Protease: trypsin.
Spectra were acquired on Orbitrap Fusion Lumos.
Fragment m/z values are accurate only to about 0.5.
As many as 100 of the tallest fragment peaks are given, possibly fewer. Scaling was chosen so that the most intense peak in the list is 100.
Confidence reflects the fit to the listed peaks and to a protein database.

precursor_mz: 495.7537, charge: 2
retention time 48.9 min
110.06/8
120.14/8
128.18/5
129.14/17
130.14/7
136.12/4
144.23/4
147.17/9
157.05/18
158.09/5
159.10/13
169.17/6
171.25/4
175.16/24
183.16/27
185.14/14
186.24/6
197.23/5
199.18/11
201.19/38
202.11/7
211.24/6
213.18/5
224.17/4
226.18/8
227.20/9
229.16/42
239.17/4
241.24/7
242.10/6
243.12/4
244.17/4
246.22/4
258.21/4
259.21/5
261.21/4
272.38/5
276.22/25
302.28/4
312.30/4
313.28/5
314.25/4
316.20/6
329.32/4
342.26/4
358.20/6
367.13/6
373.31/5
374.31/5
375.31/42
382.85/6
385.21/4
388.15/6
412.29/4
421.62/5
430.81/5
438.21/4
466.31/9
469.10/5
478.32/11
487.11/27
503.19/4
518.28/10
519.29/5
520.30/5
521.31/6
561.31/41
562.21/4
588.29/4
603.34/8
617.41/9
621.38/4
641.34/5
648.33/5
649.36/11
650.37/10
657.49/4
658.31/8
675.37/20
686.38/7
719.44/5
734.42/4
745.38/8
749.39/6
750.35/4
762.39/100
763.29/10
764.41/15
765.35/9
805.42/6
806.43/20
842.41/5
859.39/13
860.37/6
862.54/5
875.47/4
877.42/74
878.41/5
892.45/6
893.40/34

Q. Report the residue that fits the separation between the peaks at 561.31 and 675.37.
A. Observed difference: 114.06. Matching residue: asparagine (N). Residue mass: 114.04.

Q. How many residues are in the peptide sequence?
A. It contains 8 residues.

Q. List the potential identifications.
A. LDSNWVTR (99%)

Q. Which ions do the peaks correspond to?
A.
762.39 → y6
877.42 → y7
375.31 → y3
229.16 → b2
561.31 → y4
201.19 → a2
487.11 → precursor-H2O(2+)
276.22 → y2
175.16 → y1
675.37 → y5
157.05 → y1-H2O
159.10 → Imm-W
859.39 → y7-H2O
763.29 → y6 M+1
658.31 → y5-NH3
745.38 → y6-NH3
316.20 → b3
358.20 → y3-NH3
878.41 → y7 M+1
259.21 → y2-NH3
258.21 → y2-H2O
562.21 → y4 M+1
412.29 → b4-H2O